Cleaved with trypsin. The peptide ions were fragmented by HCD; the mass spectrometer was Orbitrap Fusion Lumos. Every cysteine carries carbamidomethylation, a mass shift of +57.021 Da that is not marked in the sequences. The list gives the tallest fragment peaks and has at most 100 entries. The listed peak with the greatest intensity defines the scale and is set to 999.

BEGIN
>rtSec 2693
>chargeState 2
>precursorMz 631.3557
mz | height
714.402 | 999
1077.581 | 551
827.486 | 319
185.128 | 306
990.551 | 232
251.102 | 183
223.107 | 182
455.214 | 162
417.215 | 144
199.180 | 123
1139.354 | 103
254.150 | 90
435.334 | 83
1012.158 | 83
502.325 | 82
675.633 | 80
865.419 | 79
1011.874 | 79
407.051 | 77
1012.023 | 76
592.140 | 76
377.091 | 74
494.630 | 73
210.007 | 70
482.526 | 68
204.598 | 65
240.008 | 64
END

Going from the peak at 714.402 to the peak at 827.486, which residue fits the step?
For a gap of 113.084, the match is leucine or isoleucine (L/I), with residue mass 113.084.

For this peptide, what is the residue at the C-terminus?
Lysine (K).

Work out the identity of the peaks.
502.325 y4
714.402 y6
827.486 y7
990.551 y8
1077.581 y9
185.128 b2
254.150 b3-H2O
417.215 b4-H2O
223.107 int. SY-CO
251.102 int. SY
455.214 int. LPDE

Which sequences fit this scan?
ALSYLPDELLK, probability 0.99